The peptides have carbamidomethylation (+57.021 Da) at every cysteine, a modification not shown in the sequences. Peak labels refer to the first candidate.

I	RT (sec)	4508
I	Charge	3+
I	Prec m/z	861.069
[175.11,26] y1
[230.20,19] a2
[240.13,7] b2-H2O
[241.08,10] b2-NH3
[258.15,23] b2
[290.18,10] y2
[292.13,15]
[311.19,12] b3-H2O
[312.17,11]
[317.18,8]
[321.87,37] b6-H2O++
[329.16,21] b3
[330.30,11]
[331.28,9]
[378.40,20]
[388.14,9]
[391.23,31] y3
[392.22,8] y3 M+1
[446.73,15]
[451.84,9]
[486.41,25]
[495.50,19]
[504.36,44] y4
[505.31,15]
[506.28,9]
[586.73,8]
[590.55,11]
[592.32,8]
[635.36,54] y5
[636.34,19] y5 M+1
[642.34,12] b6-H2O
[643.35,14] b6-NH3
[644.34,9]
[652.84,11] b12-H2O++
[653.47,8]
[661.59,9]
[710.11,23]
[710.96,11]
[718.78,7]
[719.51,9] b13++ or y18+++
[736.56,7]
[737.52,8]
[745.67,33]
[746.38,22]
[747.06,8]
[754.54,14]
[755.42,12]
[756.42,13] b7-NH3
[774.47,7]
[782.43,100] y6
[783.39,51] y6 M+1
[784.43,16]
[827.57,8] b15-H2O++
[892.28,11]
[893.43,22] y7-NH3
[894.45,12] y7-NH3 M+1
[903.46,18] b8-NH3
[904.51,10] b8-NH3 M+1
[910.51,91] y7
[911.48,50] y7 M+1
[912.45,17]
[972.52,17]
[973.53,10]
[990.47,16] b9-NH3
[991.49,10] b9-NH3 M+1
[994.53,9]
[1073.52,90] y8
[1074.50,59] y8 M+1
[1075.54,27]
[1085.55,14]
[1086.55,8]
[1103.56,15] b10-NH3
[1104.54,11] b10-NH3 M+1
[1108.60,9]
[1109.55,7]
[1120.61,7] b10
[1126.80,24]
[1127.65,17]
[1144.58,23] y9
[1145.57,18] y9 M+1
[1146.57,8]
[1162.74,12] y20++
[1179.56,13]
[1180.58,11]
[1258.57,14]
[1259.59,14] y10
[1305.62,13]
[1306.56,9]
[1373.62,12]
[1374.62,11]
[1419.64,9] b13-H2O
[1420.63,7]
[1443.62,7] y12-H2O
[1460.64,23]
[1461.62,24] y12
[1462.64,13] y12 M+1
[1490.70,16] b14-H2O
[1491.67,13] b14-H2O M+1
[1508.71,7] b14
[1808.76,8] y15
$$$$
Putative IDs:
1. QEAPPHIFSISDN(+0.98)AYQFMLTDR [75%]
2. QEAPPHIFSISDNAYQ(+0.98)FMLTDR [5%]
Too few site-determining ions to place the modification firmly.

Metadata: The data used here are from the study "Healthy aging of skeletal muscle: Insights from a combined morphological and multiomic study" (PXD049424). Sample organism: Homo sapiens. Cleaved with trypsin. MS/MS on Orbitrap Fusion Lumos, fragmentation by HCD. Low-resolution MS/MS; allow 0.5 m/z on fragment masses.